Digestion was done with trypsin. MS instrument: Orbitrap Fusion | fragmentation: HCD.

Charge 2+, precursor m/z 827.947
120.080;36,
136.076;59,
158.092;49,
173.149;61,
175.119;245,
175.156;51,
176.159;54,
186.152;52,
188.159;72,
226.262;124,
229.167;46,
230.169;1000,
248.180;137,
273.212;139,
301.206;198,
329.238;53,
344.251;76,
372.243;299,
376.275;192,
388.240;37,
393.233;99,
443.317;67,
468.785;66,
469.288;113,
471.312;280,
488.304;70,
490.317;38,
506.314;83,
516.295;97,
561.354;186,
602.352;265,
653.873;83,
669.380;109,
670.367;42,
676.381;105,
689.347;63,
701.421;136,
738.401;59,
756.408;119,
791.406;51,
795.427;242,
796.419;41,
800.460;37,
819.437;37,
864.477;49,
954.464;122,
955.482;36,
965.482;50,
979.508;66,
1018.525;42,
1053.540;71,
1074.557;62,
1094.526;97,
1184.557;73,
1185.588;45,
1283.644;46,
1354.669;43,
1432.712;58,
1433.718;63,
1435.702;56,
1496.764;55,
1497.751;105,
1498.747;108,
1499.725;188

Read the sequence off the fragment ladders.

Neutral precursor mass: 1653.879 Da, from m/z 827.947 at charge 2+.

With water plus a proton (19.018) as the starting point, the y ladder from the C-terminus reads:
y1 376.275: +357.257 = K(+229.16)
y2 490.317: +114.042 = N
y3 561.354: +71.037 = A
y4 676.381: +115.027 = D
y5 791.406: +115.025 = D
y6 954.464: +163.058 = Y
y7 1053.540: +99.076 = V
y9 1283.644: +230.104 = a gap that fits E + T, or M + V (order open)
y10 1354.669: +71.025 = A
Step from the final y ion to the whole peptide (MH+): 300.22 = A with the terminal +229.16

From a start of one proton (1.007), the b ions read from the N-terminal end:
b1 301.206: +300.199 = A with the terminal +229.16
b2 372.243: +71.037 = A
b3 471.312: +99.069 = V
b4 602.352: +131.040 = M
b5 701.421: +99.069 = V
b6 864.477: +163.056 = Y
b7 979.508: +115.031 = D
b8 1094.526: +115.018 = D
Step from the final b ion to the whole peptide (MH+ - H2O): 542.35 = residues not identified by this step

The sequence assigned to this spectrum is [TMT6plex]-AAVMVYDDANK[TMT6plex], and its computed mass is 1653.880 Da.

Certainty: almost certain
Marked peaks: 136.08 imm Y; 230.17 cleaved tag; 273.21 a1; 301.21 b1; 344.25 a2; 372.24 b2; 376.28 y1; 443.32 a3; 471.31 b3; 490.32 y2; 561.35 y3; 602.35 b4; 676.38 y4; 701.42 b5; 791.41 y5; 819.44 prec-NH3^2; 864.48 b6; 954.46 y6; 979.51 b7; 1053.54 y7; 1094.53 b8; 1283.64 y9; 1354.67 y10